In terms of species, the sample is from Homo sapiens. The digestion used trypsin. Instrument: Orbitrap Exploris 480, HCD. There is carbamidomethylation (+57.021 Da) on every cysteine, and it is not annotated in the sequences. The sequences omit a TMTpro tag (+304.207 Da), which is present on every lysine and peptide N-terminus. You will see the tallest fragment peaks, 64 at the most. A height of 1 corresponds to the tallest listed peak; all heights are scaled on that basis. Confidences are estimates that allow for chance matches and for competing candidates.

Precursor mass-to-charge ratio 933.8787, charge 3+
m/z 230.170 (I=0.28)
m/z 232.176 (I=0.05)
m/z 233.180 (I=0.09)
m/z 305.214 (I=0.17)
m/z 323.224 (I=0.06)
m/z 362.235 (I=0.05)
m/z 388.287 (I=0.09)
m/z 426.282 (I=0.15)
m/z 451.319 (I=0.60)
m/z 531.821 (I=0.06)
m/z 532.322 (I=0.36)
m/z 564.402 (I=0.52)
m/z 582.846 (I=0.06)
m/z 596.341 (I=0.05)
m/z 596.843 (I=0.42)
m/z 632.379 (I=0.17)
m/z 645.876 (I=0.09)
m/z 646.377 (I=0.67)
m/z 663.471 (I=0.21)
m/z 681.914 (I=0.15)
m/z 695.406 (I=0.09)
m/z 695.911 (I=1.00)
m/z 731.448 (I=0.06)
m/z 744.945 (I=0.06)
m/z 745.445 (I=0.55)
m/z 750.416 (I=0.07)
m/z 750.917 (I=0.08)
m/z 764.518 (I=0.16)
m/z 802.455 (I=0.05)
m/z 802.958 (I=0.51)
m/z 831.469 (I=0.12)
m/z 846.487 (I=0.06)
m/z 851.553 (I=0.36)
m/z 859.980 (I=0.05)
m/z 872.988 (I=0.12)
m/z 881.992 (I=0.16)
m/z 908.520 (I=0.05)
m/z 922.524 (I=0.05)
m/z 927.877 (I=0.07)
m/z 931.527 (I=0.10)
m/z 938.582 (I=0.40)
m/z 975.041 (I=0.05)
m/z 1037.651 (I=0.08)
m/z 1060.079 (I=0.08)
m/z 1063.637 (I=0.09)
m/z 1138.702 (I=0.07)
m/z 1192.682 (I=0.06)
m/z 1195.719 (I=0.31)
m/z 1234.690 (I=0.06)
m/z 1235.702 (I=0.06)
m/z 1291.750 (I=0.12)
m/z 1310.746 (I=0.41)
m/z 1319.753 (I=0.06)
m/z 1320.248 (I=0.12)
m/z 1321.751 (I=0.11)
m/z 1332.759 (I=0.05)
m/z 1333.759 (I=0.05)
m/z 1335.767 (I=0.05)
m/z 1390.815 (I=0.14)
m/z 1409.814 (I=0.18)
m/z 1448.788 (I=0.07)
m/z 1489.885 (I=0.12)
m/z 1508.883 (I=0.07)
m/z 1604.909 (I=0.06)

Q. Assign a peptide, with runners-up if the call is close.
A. GGKPDEVVVDGTVSSTVLK - 99%

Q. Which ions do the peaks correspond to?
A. 695.911 b8++, 646.377 b7++, 451.319 y1, 745.445 b9++, 564.402 y2, 802.958 b10++, 596.843 b6++, 1310.746 y10, 938.582 y6, 851.553 b3, 532.322 b5++, 1195.719 y9, 663.471 y3, 1409.814 y11, 305.214 whole tag, 764.518 y4, 881.992 b12++, 426.282 b3++, 1390.815 b8, 831.469 b11++, 1291.750 b7, 872.988 b12-H2O++, 1489.885 b9, 931.527 b13++, 1063.637 b5, 1037.651 y7, 1060.079 b16-H2O++, 1508.883 y12, 1138.702 y8, 927.877 precursor-H2O+++, 1604.909 b10, 1192.682 b6, 922.524 b13-H2O++, 975.041 b14++, 362.235 b1